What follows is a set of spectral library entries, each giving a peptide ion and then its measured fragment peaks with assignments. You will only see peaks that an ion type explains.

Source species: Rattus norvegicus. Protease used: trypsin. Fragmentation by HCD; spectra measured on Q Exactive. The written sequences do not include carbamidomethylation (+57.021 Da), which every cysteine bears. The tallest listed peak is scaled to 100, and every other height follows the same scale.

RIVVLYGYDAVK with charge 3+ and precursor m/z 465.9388
147.113	30	y1
246.182	13	y2
317.219	14	y3
336.120	20	int(GYD)
341.266	11	a3
369.260	33	b3
407.156	21	int(GYDA)
432.246	15	y4
440.334	39	a4
468.329	100	b4
553.417	34	a5
581.413	69	b5
595.308	9	y5
652.330	65	y6
815.393	38	y7
Match confidence: secure, 99%

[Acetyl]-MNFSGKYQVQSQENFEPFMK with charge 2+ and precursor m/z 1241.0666
147.112	16	y1
174.060	12	b1
217.133	8	int(PF-CO)
245.129	16	int(PF)
278.154	20	y2
288.102	40	b2
376.168	11	int(PFM)
407.176	13	a3
435.169	25	b3
522.199	14	b4
522.276	100	y4
561.213	9	b5-H2O
633.307	12	y5-H2O
651.318	10	y5
852.368	8	b7-H2O
870.377	20	b7
912.432	17	y7
998.440	16	b8
1041.472	9	y8
1097.498	12	b9
1256.561	27	y10
1367.592	12	y11-NH3
1384.619	20	y11
1440.650	8	b12
1483.685	23	y12
1611.730	16	y13
1774.803	18	y14
1775.796	22	y14 M+1
1959.850	21	b16
Match confidence: secure, 99%

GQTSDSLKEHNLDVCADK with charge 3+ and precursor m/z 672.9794
147.113	44	y1
158.093	10	a2
169.061	68	b2-NH3
186.087	100	b2
249.100	19	int(EH-H2O)
262.140	19	y2
267.108	50	int(EH)
270.108	14	b3-NH3
287.136	17	b3
333.177	15	y3
493.213	21	y4
592.274	18	y5
707.305	21	y6
764.864	10	y13^2+
820.390	17	y7
865.898	11	y15^2+
916.420	16	y16^2+
934.429	20	y8
1071.489	12	y9
1182.524	10	y10-H2O
Match confidence: secure, 99%

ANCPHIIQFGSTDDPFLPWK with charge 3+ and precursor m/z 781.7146
147.113	16	y1
159.092	9	immonium W
186.087	10	b2
217.082	8	int(TD)
217.133	12	int(PF-CO)
235.121	11	int(PH)
245.128	10	int(PF)
256.145	14	int(PW-CO)
284.139	27	int(PW)
333.193	16	y2
346.120	8	b3
430.245	100	y3
543.330	10	y4
580.228	13	b5
665.319	12	a6
693.309	19	b6
787.451	44	y6
806.396	21	b7
902.477	12	y7
934.457	26	b8
1017.503	14	y8
1205.599	8	y10
1262.613	13	y11
Match confidence: secure, 99%